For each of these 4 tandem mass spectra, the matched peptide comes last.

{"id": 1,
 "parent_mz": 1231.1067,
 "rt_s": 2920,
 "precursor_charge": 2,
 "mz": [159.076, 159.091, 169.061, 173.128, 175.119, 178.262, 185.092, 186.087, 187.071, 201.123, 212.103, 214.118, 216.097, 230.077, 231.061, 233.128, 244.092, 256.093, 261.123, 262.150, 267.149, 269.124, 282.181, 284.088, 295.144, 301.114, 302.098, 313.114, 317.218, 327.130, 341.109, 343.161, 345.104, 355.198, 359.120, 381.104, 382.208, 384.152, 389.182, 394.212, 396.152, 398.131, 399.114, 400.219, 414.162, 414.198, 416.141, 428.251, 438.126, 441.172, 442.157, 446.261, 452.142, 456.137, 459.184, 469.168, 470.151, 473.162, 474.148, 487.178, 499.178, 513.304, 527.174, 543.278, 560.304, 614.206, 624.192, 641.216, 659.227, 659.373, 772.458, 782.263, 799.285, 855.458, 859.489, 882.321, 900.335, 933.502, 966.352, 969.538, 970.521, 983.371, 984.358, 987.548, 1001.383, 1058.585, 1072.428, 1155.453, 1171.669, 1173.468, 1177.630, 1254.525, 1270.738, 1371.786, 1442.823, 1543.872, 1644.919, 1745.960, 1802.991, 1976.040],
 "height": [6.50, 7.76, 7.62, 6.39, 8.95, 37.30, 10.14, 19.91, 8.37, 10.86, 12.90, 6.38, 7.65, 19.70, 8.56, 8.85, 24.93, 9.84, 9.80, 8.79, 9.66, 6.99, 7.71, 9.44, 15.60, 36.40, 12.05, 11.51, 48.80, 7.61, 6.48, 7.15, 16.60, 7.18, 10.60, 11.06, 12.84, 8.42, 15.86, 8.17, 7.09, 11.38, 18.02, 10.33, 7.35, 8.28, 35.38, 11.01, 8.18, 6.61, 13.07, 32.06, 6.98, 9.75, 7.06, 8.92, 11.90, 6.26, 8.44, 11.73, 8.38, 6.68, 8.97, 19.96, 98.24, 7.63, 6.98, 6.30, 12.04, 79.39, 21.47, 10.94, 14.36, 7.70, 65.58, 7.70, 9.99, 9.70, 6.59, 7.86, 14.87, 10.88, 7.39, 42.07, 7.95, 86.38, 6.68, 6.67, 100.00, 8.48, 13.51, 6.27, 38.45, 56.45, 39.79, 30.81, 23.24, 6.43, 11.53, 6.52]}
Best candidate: ANDDAGDGTTTATVLAQSIVNEGLK, 99%
Mods: none; Elemental formula: C101H169N29O42; Mass error: +0.3 ppm; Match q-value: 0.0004
Annotation: 159.076 [internal-GT]; 169.061 [b2-NH3+]; 173.128 [internal-TV-CO]; 186.087 [b2+]; 187.071 [internal-DA]; 201.123 [internal-TV]; 214.118 [internal-VN]; 216.097 [internal-QS]; 230.077 [internal-ND]; 231.061 [internal-DD]; 244.092 [internal-NE]; 284.088 [b3-NH3+]; 301.114 [b3+]; 302.098 [internal-DDA]; 317.218 [y3+]; 343.161 [internal-VNE]; 345.104 [internal-NDD]; 359.120 [internal-DDAG]; 398.131 [b4-H2O+]; 399.114 [b4-NH3+]; 400.219 [internal-LAQS]; 414.198 [internal-NEGL]; 416.141 [b4+]; 428.251 [y4-H2O+]; 446.261 [y4+]; 459.184 [a5+]; 469.168 [b5-H2O+]; 470.151 [b5-NH3+]; 487.178 [b5+]; 527.174 [b6-NH3+]; 543.278 [y5-NH3+]; 560.304 [y5+]; 641.216 [b7-H2O+]; 659.227 [b7+]; 659.373 [y6+]; 772.458 [y7+]; 799.285 [b9-H2O+]; 859.489 [y8+]; 900.335 [b10-H2O+]; 969.538 [y9-H2O+]; 970.521 [y9-NH3+]; 987.548 [y9+]; 1001.383 [b11-H2O+]; 1058.585 [y10+]; 1072.428 [b12-H2O+]; 1171.669 [y11+]; 1173.468 [b13-H2O+]; 1270.738 [y12+]; 1371.786 [y13+]; 1442.823 [y14+]; 1543.872 [y15+]; 1644.919 [y16+]; 1745.960 [y17+]; 1802.991 [y18+]

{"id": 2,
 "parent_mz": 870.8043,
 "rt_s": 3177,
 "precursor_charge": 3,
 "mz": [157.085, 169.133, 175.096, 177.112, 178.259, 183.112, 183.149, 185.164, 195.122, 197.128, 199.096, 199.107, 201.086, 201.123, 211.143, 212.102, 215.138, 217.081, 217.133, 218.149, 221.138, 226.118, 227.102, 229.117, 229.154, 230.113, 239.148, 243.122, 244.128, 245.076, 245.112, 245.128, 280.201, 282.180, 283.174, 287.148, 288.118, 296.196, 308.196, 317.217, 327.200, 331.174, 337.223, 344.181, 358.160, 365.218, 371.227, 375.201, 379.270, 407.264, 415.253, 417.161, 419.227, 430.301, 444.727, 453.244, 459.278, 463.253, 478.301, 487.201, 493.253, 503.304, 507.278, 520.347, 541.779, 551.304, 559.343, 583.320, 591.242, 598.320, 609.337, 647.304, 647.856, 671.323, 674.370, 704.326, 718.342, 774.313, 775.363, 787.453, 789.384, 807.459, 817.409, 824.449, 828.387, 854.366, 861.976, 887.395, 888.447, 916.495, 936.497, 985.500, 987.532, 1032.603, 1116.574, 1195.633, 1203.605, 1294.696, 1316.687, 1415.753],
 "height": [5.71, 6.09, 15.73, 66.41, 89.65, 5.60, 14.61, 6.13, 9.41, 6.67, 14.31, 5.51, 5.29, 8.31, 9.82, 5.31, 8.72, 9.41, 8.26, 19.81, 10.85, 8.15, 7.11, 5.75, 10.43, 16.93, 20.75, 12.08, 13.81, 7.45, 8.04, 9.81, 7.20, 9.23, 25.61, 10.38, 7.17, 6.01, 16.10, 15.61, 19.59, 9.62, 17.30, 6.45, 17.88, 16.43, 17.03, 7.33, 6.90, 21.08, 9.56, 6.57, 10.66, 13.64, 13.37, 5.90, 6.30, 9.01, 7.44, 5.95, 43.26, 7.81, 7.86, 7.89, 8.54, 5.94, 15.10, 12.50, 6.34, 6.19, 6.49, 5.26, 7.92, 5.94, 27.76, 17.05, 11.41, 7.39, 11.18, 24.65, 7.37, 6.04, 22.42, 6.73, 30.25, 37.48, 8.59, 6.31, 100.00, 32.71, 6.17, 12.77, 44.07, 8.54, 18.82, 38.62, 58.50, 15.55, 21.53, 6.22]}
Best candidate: AVGDTM(ox)IIAPPLVISEAEIDELVAK, 99%
Mods: oxidation on M6; Elemental formula: C116H196N26O39S; Mass error: +1.4 ppm; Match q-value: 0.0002
Annotation: 201.123 [y2-NH3+]; 218.149 [y2+]; 282.180 [internal-IAP]; 288.118 [internal-SEA]; 308.196 [internal-PPL]; 317.217 [y3+]; 358.160 [internal-EID]; 407.264 [internal-PPLV]; 417.161 [internal-SEAE]; 430.301 [y4+]; 487.201 [internal-EIDE]; 520.347 [internal-PPLVI]; 559.343 [y5+]; 591.242 [b6+]; 674.370 [y6+]; 704.326 [b7+]; 787.453 [y7+]; 817.409 [b8+]; 824.449 [b9-CH4SO+]; 861.976 [y16++]; 888.447 [b9+]; 916.495 [y8+]; 985.500 [b10+]; 987.532 [y9+]; 1116.574 [y10+]; 1195.633 [b12+]; 1203.605 [y11+]; 1294.696 [b13+]; 1316.687 [y12+]; 1415.753 [y13+]

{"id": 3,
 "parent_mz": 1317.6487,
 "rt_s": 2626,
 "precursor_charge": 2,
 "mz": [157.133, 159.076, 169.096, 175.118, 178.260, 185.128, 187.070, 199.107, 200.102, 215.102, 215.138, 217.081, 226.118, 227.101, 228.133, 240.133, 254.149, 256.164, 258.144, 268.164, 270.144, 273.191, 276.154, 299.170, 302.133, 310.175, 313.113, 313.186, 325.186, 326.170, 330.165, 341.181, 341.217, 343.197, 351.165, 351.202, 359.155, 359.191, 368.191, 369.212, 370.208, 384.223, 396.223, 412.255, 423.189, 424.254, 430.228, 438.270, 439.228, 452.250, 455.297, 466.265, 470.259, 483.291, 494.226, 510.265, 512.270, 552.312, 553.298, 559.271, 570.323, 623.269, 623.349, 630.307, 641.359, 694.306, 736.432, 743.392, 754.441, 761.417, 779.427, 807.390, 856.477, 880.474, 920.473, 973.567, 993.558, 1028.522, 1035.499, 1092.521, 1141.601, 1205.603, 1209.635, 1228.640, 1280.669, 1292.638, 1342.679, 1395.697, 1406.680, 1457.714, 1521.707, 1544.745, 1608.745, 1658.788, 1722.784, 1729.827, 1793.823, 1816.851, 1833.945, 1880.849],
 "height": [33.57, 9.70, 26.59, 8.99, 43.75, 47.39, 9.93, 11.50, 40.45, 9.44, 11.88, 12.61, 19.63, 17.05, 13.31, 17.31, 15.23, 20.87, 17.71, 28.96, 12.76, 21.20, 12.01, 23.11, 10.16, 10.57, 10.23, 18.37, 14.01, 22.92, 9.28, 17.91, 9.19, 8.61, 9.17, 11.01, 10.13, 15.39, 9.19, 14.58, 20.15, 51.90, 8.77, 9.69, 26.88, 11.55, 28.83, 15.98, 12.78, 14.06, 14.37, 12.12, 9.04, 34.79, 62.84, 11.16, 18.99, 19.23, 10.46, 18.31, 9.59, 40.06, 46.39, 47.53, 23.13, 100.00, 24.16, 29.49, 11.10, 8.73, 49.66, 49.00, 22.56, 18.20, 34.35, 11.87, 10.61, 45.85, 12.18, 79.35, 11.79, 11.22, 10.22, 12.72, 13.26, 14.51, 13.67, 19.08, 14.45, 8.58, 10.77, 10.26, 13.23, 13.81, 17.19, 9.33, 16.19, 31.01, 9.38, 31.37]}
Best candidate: AIAQVGTISANSDNSIGDIIAEAM(ox)EK, 99%
Mods: oxidation on M24; Elemental formula: C109H184N30O43S; Mass error: -1.0 ppm; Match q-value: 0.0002
Annotation: 157.133 [a2+]; 159.076 [internal-GT]; 185.128 [b2+]; 200.102 [internal-AQ]; 215.138 [internal-TI]; 228.133 [internal-QV]; 256.164 [b3+]; 258.144 [y2-H2O+]; 276.154 [y2+]; 299.170 [internal-AQV]; 313.186 [internal-IAQ]; 359.191 [y3-CH4SO+]; 384.223 [b4+]; 412.255 [internal-IAQV]; 423.189 [y3+]; 430.228 [y4-CH4SO+]; 455.297 [a5+]; 466.265 [b5-NH3+]; 483.291 [b5+]; 494.226 [y4+]; 559.271 [y5-CH4SO+]; 623.269 [y5+]; 623.349 [b7-H2O+]; 630.307 [y6-CH4SO+]; 641.359 [b7+]; 694.306 [y6+]; 736.432 [b8-H2O+]; 743.392 [y7-CH4SO+]; 754.441 [b8+]; 807.390 [y7+]; 856.477 [y8-CH4SO+]; 920.473 [y8+]; 1028.522 [y10-CH4SO+]; 1035.499 [y9+]; 1092.521 [y10+]; 1141.601 [y11-CH4SO+]; 1205.603 [y11+]; 1228.640 [y12-CH4SO+]; 1292.638 [y12+]; 1342.679 [y13-CH4SO+]; 1406.680 [y13+]; 1457.714 [y14-CH4SO+]; 1521.707 [y14+]; 1544.745 [y15-CH4SO+]; 1608.745 [y15+]; 1658.788 [y16-CH4SO+]; 1722.784 [y16+]; 1729.827 [y17-CH4SO+]; 1793.823 [y17+]; 1816.851 [y18-CH4SO+]; 1880.849 [y18+]

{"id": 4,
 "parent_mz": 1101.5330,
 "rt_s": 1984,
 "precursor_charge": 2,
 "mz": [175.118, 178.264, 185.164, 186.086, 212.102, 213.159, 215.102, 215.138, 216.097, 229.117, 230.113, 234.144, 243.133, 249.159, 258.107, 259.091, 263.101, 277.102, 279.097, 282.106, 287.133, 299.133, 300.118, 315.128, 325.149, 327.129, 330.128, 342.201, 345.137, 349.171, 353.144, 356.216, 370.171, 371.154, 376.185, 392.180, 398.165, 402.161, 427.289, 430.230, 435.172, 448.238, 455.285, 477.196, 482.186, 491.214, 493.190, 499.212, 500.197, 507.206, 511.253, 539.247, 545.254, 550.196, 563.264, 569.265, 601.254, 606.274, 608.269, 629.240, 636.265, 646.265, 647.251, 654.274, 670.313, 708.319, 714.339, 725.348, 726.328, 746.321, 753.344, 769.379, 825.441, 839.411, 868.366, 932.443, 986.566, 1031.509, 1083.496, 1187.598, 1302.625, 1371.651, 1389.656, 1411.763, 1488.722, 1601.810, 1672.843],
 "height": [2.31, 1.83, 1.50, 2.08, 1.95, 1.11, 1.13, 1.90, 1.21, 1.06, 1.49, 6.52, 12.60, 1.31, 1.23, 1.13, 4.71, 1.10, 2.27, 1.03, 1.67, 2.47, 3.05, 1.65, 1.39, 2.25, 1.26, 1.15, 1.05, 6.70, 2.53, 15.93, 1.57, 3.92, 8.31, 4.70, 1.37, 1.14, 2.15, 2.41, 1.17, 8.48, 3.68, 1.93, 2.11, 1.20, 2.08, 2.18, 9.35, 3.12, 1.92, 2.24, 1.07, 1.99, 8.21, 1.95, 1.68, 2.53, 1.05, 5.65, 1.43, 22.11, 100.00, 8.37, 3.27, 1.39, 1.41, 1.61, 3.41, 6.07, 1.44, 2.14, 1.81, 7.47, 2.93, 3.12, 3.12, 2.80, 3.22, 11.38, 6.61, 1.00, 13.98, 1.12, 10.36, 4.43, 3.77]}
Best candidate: GQESQAIVSDGVVYVTGSYSR, 99%
Mods: none; Elemental formula: C94H148N26O35; Mass error: -3.9 ppm; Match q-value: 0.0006
Annotation: 175.118 [y1+]; 186.086 [b2+]; 287.133 [a3+]; 315.128 [b3+]; 402.161 [b4+]; 569.265 [y5+]; 601.254 [b6+]; 670.313 [y6+]; 714.339 [b7+]; 769.379 [y7+]; 932.443 [y8+]; 1031.509 [y9+]; 1187.598 [y11+]; 1302.625 [y12+]; 1371.651 [y13-H2O+]; 1389.656 [y13+]; 1488.722 [y14+]; 1601.810 [y15+]; 1672.843 [y16+]

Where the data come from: Proteins were digested with trypsin. Acquired on Orbitrap Fusion Lumos with HCD.